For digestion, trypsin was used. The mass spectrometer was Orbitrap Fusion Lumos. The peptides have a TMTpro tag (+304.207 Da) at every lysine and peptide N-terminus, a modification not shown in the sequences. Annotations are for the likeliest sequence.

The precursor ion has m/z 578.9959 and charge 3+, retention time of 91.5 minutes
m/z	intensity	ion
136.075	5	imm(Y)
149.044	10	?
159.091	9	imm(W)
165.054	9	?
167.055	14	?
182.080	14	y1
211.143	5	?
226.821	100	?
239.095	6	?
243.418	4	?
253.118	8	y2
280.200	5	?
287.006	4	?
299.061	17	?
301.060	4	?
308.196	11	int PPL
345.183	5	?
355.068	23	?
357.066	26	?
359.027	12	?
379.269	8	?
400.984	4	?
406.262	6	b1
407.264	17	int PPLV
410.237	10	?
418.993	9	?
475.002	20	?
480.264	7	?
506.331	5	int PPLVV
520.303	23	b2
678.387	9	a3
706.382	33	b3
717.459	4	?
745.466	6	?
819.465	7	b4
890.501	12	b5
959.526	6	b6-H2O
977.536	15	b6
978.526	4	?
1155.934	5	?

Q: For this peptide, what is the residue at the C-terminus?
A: Y, that is, tyrosine.

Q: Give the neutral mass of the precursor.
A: It is 1733.966 Da, since (m/z − 1.00728) × 3 gives that value.

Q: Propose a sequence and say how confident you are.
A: TNWLASPPLVVAY [confident, 99%]